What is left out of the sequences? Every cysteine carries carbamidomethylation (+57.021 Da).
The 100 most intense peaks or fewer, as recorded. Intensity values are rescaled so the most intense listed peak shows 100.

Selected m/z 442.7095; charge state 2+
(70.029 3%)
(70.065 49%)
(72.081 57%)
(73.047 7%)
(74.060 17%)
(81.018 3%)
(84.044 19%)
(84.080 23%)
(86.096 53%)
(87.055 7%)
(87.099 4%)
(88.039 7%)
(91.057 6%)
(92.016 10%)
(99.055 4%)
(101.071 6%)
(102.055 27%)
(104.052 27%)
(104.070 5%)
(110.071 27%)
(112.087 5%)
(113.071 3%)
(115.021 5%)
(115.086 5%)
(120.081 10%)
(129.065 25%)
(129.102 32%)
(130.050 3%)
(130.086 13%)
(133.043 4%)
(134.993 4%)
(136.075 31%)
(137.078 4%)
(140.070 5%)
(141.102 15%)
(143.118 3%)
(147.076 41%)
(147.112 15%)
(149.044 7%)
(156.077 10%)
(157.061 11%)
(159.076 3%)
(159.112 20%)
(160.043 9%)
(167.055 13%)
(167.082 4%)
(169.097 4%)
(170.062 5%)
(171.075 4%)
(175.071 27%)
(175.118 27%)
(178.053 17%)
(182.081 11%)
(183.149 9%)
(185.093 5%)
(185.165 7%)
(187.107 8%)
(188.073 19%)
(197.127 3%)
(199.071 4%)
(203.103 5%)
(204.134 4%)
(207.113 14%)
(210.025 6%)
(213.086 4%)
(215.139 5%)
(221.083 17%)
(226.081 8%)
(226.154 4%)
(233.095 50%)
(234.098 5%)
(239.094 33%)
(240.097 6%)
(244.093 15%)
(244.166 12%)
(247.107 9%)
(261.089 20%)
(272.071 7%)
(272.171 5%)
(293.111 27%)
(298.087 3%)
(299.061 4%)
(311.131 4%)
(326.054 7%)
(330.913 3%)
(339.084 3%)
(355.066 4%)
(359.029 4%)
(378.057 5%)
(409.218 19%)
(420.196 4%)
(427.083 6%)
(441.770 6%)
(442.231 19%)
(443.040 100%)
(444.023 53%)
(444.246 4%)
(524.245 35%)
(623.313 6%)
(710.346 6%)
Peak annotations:
m/z 175.118: y1 +R
m/z 409.218: y3 +SF
m/z 524.245: y4 +D
m/z 623.313: y5 +V
m/z 710.346: y6 +S
m/z 175.071: b2 +SS
m/z 157.061: b2-H2O
m/z 244.093: b3-H2O
m/z 147.076: a2
m/z 72.081: imm V
m/z 88.039: imm D
m/z 112.087: imm R-NH3
m/z 120.081: imm F
Ranked matches:
1. SSSVDSFR [98%]
Modified residues: none
Monoisotopic mass: 883.4036 Da
Error: +1.0 ppm
Explained intensity: 19%
Bond coverage: 5 of 7
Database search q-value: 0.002
Protein: Centrosomal protein CCDC61 (Ccdc61, Q3UJV1)
Protein positions: 406-413
Organism: Mus musculus
Measured neutral mass: 883.404 Da
Order not fixed by the main ion series: S6-F7

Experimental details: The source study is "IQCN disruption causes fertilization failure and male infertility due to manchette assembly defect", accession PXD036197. The sample comes from Mus musculus. Sample conditions: strain: C57BL/6J; material: testis; time: 8 weeks of age; extract: calmodulin immunoprecipitation eluate. The enzyme used for digestion was trypsin. What were the spectra measured on? Q Exactive HF. Note that fragments of known charge are reported as if singly charged.